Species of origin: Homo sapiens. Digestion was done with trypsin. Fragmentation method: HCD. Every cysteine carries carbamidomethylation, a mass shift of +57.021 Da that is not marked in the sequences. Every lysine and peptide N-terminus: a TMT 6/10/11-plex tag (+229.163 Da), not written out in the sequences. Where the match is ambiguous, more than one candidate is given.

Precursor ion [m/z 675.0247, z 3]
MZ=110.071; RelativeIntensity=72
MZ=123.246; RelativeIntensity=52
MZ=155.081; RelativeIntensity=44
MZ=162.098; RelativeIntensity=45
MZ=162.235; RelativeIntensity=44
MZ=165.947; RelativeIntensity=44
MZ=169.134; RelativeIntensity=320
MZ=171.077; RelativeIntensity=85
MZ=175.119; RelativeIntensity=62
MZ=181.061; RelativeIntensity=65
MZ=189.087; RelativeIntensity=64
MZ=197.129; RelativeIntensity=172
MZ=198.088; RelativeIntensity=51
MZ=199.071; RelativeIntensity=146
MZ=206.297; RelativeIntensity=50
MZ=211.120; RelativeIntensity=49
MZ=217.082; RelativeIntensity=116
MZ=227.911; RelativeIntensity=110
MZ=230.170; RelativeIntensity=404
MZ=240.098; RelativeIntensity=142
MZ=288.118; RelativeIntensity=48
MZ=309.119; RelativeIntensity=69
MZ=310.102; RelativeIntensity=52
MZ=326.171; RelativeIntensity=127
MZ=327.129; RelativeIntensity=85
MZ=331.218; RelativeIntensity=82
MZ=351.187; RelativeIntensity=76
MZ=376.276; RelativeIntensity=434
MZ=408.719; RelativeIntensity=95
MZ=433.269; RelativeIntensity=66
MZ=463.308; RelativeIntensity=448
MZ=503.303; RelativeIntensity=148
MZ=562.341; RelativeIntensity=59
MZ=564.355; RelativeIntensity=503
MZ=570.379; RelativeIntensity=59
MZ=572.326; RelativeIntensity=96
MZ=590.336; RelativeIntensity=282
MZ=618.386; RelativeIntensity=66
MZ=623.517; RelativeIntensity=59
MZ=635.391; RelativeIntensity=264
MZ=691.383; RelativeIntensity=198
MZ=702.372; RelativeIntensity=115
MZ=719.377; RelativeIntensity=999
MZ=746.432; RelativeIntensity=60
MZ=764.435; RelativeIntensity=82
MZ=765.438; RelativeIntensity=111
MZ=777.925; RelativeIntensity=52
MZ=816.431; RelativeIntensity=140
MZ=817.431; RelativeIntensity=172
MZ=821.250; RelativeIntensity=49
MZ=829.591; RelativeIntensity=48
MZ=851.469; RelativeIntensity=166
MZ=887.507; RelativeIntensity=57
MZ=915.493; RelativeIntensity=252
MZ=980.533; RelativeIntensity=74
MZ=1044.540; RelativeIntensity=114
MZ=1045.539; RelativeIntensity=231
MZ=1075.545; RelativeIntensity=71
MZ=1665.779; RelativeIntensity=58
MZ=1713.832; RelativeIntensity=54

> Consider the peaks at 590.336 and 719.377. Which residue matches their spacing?
The gap is 129.041, which matches glutamate (E), residue mass 129.043.

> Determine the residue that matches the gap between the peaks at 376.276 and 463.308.
The residue mass of serine (S) is 87.032, which matches the gap of 87.032.

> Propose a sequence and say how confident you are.
TTASEPVEQSEATSK
Probability: 0.99

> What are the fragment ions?
int(PV-CO) at 169.134 | int(TS-H2O) at 171.077 | int(TS) at 189.087 | int(PV) at 197.129 | int(SE-H2O) at 199.071 | int(SE) at 217.082 | cleaved tag at 230.170 | int(ASE) at 288.118 | int(EPV) at 326.171 | b1 at 331.218 | y1 at 376.276 | y2 at 463.308 | b3 at 503.303 | a4 at 562.341 | y3 at 564.355 | b4-H2O at 572.326 | b4 at 590.336 | y4 at 635.391 | a5 at 691.383 | b5 at 719.377 | y5 at 764.435 | b6 at 816.431 | y6 at 851.469 | a7 at 887.507 | b7 at 915.493 | b8 at 1044.540

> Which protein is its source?
Pre-mRNA-splicing regulator WTAP (WTAP, Q15007), residues 254 to 268.